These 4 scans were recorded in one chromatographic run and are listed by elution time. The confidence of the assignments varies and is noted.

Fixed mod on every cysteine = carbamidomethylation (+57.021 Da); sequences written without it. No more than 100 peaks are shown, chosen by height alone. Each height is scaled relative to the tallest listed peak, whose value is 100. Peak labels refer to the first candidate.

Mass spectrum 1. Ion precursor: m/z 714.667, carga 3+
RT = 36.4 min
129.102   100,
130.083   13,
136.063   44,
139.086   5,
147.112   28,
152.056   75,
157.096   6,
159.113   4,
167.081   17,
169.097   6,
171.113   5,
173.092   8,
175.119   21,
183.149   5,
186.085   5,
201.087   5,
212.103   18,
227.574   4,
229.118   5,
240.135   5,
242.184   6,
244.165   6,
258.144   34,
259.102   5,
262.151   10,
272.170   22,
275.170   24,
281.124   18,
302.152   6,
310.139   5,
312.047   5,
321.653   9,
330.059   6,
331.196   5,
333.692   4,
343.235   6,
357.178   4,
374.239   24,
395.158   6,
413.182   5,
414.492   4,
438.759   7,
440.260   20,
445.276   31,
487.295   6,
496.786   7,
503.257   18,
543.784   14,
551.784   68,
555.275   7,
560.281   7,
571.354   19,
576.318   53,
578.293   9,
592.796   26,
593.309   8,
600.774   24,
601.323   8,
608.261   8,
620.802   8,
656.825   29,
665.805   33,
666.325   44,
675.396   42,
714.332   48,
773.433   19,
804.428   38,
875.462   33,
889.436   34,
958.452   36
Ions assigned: y1 = 147.112, y2 = 275.170, y3 = 374.239, y4 = 445.276, y5 = 576.318, y7 = 804.428, y8 = 875.462, y10++ = 543.784, b2 = 242.184, b3 = 343.235, b5 = 487.295, b6 = 601.323, b9 = 889.436, y1-H2O = 129.102, y2-NH3 = 258.144, y11-H3PO4++ = 578.293, b10-H3PO4 = 958.452, b13-H3PO4++ = 620.802, internal SGN = 259.102, internal VMA = 302.152
Rank 1: KITSGNSSNS[+79.9663]PNAEVMAVQK, high
Theoretical neutral mass: 2140.9824 Da

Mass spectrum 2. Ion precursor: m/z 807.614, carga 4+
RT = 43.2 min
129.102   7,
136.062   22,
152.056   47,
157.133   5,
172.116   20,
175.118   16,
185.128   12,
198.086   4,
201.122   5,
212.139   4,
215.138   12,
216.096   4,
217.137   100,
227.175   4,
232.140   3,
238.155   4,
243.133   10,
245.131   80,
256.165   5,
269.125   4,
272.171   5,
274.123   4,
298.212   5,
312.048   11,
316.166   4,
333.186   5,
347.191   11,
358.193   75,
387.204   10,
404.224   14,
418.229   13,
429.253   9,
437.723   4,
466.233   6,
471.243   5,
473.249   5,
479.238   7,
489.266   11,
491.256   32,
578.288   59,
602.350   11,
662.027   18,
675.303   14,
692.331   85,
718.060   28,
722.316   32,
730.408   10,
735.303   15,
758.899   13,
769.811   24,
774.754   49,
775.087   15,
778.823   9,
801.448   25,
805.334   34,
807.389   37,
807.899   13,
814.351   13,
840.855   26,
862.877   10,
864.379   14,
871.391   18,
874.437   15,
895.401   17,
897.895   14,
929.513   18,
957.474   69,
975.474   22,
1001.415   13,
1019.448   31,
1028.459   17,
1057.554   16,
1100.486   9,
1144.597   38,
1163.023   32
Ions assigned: y1 = 175.118, y2 = 232.140, y3 = 333.186, y4 = 404.224, y5 = 491.256, y6 = 578.288, y7 = 692.331, b2 = 245.131, b4 = 429.253, b21++ = 1028.459, y5-H2O = 473.249, y7-NH3 = 675.303, y9-H3PO4 = 874.437, y9-H3PO4++ = 437.723, b21-H2O++ = 1019.448, b24-H3PO4++ = 1163.023, a2 = 217.137, internal AGS-H2O = 198.086, internal AGS = 216.096, internal LAA = 256.165, internal LLA = 298.212
Rank 1: MLLAAGSAASGNNHRDDDTASVTS[+79.9663]LNSSATGR, fairly high
Theoretical neutral mass: 3226.4310 Da

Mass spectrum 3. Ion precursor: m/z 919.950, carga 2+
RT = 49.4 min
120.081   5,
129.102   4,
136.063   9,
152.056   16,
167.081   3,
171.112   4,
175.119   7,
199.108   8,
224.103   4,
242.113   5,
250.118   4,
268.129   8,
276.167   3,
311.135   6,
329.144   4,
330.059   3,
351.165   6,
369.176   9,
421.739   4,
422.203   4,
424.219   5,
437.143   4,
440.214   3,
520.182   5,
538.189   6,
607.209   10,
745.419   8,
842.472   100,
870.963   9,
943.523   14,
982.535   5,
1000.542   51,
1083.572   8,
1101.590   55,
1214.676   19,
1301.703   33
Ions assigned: y1 = 175.119, y2 = 276.167, y7 = 745.419, y8 = 842.472, y9 = 943.523, y10 = 1000.542, y11 = 1101.590, y12 = 1214.676, y13 = 1301.703, b2 = 199.108, b5 = 538.189, y10-H2O = 982.535, y11-H2O = 1083.572, b3-H3PO4 = 268.129, b4-H3PO4 = 369.176, b5-H3PO4 = 440.214, b5-H2O = 520.182, b6-H2O = 607.209, a2 = 171.112, precursor-H3PO4++ = 870.963, internal PS[+79.9663]TA = 437.143
Rank 1: TPS[+79.9663]TASLTGTPPTASLTR, fairly high / TPST[+79.9663]ASLTGTPPTASLTR, very low
Theoretical neutral mass: 1837.8823 Da

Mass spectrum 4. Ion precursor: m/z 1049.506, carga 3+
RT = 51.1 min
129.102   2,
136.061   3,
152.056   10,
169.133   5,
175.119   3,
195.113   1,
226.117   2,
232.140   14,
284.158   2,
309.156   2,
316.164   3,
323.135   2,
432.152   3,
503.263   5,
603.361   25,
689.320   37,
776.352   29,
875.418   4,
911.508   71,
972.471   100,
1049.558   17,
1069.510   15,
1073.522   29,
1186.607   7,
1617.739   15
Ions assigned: y1 = 175.119, y2 = 232.140, y7 = 689.320, y8 = 776.352, y9 = 875.418, y10 = 972.471, y11 = 1073.522, y12 = 1186.607, y16 = 1617.739, y21++ = 1069.510, b5 = 603.361, b3-H2O = 316.164, b8-H3PO4 = 911.508, internal PP = 195.113, internal PQ = 226.117, internal PVS = 284.158, internal PSSC = 432.152
Rank 1: FSVIRPQT[+79.9663]PPPQTPSSCLTPVSPGTSDGR, medium / FS[+79.9663]VIRPQTPPPQTPSSCLTPVSPGTSDGR, very low

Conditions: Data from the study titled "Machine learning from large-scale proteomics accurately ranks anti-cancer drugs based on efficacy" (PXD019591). Origin (species): Homo sapiens. Sample conditions: material: cancer cell line. Enzymatic digestion was performed using trypsin. The instrument in this experiment was Q Exactive Plus.